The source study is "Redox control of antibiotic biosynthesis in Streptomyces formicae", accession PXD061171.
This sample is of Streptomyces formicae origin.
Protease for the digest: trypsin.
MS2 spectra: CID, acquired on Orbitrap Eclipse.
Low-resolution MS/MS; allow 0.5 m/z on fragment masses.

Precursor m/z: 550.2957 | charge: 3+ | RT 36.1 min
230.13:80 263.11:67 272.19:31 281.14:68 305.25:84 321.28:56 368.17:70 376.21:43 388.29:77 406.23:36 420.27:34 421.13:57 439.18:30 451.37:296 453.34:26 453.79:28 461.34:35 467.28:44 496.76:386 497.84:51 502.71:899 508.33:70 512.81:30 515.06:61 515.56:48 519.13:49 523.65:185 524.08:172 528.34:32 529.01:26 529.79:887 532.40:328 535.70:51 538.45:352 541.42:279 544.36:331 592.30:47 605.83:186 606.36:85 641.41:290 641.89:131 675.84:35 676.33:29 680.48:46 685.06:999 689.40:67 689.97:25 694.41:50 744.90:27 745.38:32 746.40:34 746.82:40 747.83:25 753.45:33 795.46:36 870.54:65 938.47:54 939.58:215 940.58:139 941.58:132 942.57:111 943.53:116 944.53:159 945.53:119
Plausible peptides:
#1 [+42.0106]-THSANYTQK[+304.2071]PR (99%)
PTMs: acetylation on the N-terminus and a TMTpro tag on K9
Theoretical neutral mass: 1647.8654 Da
Mass error: -0.1 ppm
Share of listed intensity explained: 36%
Species: Streptomyces formicae
Order not fixed by the main ion series: N5-Y6, T7-K9, P10-R11
Peaks accounted for:
685.06	y9(2+)
502.71	y10(3+)
544.36	prec-H2O(3+)
641.41	y8(2+)
605.83	y7(2+)
368.17	b3
281.14	b2
689.40	b9(2+)
263.11	b2-H2O
467.28	y5(2+)
753.45	y10(2+)
272.19	y2
439.18	b4